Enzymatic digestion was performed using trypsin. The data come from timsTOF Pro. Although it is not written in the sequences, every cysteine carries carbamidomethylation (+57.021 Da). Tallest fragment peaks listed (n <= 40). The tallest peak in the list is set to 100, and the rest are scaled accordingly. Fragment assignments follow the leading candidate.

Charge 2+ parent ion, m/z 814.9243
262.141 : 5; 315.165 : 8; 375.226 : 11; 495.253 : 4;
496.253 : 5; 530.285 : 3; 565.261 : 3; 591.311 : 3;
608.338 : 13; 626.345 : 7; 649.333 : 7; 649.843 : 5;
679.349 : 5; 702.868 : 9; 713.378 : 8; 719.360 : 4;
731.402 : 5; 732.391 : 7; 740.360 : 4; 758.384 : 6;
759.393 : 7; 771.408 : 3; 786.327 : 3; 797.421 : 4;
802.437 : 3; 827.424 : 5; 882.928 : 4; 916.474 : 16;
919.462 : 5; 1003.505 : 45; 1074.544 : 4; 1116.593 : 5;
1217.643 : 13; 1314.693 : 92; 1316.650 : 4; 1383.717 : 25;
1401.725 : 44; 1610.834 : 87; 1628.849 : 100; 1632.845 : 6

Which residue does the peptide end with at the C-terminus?
The residue is lysine (K).

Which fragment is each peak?
y2 (262.141), b3 (315.165), y3 (375.226), b5-H2O (495.253), b6-H2O (608.338), b6 (626.345), y12-NH3^2+ (649.333), b7 (713.378), y6 (731.402), y14^2+ (758.384), y7 (802.437), b8 (827.424), y8 (916.474), y9 (1003.505), y10 (1116.593), y11 (1217.643), y12 (1314.693), y13-H2O (1383.717), y13 (1401.725), precursor (1628.849)

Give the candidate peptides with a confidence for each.
INSPTLSNAENIIDK (99%)